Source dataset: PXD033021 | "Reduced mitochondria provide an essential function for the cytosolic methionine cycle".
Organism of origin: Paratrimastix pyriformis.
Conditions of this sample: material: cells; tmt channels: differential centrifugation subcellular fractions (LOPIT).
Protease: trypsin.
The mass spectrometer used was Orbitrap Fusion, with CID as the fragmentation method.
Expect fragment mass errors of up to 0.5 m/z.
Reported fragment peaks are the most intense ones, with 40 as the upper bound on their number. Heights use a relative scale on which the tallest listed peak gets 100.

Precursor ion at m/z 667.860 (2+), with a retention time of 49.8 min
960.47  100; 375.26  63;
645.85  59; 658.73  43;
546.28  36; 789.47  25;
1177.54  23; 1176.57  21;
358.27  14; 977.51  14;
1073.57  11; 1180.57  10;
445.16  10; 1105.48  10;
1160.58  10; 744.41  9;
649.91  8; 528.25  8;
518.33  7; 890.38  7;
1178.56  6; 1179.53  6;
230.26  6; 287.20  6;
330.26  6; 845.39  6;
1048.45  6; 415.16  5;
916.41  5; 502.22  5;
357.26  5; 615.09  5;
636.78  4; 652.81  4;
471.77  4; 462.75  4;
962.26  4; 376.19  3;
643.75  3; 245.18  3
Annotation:
- 375.26: y3 +LSR
- 789.47: y7
- 890.38: y8 +T
- 977.51: y9 +S
- 1048.45: y10 +A
- 287.20: b1 +(+229.16)-G
- 358.27: b2 +A
- 445.16: b3 +S
- 546.28: b4 +T
- 744.41: b6 +PT
- 845.39: b7 +T
- 960.47: b8 +D
- 1073.57: b9 +L
- 1160.58: b10 +S
- 245.18: y2-NH3
- 357.26: y3-H2O
- 528.25: b4-H2O
- 330.26: a2
- 518.33: a4
- 658.73: parent-H2O++
- 376.19: y3 iso1
Candidate: (+229.16)-GASTPTTDLSR (99%)
Share of listed intensity explained: 67%; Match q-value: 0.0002; Source protein: Uncharacterized protein (PAPYR_8241, A0ABQ8UB27); Protein positions: 348-358; Organism: Paratrimastix pyriformis; Neutral mass: 1333.705 Da; Residues whose order the peaks leave open: P5-T6